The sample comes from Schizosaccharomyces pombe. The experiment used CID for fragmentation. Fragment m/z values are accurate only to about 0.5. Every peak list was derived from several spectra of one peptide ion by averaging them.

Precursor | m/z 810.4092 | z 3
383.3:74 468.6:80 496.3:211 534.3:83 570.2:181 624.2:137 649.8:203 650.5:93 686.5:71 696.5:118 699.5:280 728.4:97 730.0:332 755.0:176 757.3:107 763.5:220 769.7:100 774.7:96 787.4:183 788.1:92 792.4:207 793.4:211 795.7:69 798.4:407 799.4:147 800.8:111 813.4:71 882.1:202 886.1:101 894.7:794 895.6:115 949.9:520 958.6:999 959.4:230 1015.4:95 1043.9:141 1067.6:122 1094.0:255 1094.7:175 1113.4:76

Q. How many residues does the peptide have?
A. The peptide has 22 residues.

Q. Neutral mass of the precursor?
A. First m/z − 1.00728, then × 3: 2428.206 Da.

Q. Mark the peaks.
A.
| m/z | ion |
|---|---|
| 383.3 | b4-H2O |
| 496.3 | b5-H2O |
| 534.3 | y10++ |
| 570.2 | y11++ |
| 649.8 | y12++ |
| 686.5 | y6 |
| 699.5 | y13++ |
| 730.0 | y20+++ |
| 763.5 | y14++ |
| 787.4 | b14++ or b7-H2O |
| 813.4 | y15++ |
| 894.7 | y16++ |
| 958.6 | y17++ |
| 1015.4 | y18++ or b9-NH3 |
| 1043.9 | y19++ |
| 1067.6 | y10 |
| 1094.0 | y20++ |
| 1113.4 | b10-H2O |

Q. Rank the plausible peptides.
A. ELTGLQYVQVC(+57.02)APNGLDSHISK
Reliability: 0.99
Not ruled out: none

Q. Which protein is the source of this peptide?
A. Protein NIF3 homolog (SPCC126.12, O94404), residues 170 to 191.